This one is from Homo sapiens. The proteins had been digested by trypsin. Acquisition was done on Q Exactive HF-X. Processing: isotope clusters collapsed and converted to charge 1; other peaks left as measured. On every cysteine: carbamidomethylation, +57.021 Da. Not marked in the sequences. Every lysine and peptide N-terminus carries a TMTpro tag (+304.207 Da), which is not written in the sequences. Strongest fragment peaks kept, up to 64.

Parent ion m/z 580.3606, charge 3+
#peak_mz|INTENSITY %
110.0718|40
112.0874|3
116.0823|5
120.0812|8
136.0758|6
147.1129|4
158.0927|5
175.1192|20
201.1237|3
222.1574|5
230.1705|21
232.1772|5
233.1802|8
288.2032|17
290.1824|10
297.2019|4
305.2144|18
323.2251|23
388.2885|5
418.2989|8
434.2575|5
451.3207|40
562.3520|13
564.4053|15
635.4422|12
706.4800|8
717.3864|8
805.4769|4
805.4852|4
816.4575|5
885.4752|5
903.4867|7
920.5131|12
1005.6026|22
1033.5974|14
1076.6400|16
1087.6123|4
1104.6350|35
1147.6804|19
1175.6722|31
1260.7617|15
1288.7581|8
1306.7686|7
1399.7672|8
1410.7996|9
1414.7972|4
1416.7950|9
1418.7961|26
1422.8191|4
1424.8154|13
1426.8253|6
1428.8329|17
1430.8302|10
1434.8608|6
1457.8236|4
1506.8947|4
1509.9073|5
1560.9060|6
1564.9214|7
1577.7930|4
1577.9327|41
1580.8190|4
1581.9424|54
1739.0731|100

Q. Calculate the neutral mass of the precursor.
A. In daltons, 1738.060, from (m/z − 1.00728) × 3.

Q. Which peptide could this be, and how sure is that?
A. ERSGVSLAALK (confidence 0.99)

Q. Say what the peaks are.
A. 112.0874 [immonium R-NH3] | 305.2144 [whole tag] | 434.2575 [b1] | 451.3207 [y1] | 564.4053 [y2] | 635.4422 [y3] | 706.4800 [y4] | 717.3864 [b4-NH3] | 816.4575 [b5-NH3] | 903.4867 [b6-NH3] | 920.5131 [b6] | 1005.6026 [a7] | 1033.5974 [b7] | 1076.6400 [a8] | 1087.6123 [b8-NH3] | 1104.6350 [b8] | 1147.6804 [a9] | 1175.6722 [b9] | 1260.7617 [a10] | 1288.7581 [b10] | 1739.0731 [precursor]

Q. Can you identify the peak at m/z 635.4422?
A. m/z 635.4422 is y3: the last 3 residues (ALK), charge 1+.

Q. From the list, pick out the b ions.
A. b1, b6, b7, b8, b9 and b10.